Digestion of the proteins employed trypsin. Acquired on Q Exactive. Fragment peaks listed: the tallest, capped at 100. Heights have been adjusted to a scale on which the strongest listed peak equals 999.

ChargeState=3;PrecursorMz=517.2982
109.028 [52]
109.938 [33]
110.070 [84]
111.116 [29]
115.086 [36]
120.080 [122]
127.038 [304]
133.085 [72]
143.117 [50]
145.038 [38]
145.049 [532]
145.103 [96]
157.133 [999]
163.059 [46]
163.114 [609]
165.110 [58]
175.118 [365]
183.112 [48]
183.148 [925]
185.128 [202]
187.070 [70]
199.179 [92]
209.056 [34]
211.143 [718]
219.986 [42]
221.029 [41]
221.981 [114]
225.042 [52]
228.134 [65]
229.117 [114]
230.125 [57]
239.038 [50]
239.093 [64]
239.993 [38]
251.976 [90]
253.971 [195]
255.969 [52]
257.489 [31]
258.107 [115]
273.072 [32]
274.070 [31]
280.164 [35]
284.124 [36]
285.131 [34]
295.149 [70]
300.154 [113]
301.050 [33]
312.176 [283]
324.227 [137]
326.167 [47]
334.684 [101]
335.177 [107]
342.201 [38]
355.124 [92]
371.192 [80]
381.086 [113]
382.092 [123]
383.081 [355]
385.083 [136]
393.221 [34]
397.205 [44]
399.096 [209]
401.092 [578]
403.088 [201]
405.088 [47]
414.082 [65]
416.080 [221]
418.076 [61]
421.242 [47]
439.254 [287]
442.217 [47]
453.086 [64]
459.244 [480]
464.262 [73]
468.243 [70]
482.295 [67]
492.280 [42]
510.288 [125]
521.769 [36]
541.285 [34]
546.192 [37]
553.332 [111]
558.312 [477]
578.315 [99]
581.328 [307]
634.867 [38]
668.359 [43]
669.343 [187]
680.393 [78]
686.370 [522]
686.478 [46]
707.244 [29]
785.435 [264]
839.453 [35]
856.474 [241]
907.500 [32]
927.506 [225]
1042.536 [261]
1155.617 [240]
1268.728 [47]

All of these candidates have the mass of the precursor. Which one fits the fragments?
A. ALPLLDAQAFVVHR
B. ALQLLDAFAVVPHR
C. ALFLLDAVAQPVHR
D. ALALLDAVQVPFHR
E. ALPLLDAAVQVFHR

Answer E: ALPLLDAAVQVFHR. b and y ion matches: 12 for A, 3 for B, 4 for C, 5 for D and 16 for E.

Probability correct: 99%
Peak annotations: 175.118 (y1), 312.176 (y2), 459.244 (y3), 230.125 (y3++), 558.312 (y4), 686.370 (y5), 785.435 (y6), 393.221 (y6++), 856.474 (y7), 927.506 (y8), 464.262 (y8++), 1042.536 (y9), 521.769 (y9++), 1155.617 (y10), 578.315 (y10++), 185.128 (b2), 295.149 (y2-NH3), 442.217 (y3-NH3), 541.285 (y4-NH3), 669.343 (y5-NH3), 335.177 (y5-NH3++), 839.453 (y7-NH3), 157.133 (a2), 258.107 (internal-DAA), 300.154 (internal-LDA), 324.227 (internal-LPL), 342.201 (internal-LLD), 371.192 (internal-LDAA), 439.254 (internal-PLLD), 510.288 (internal-PLLDA), 581.328 (internal-PLLDAA), 110.070 (imm. H), 120.080 (imm. F)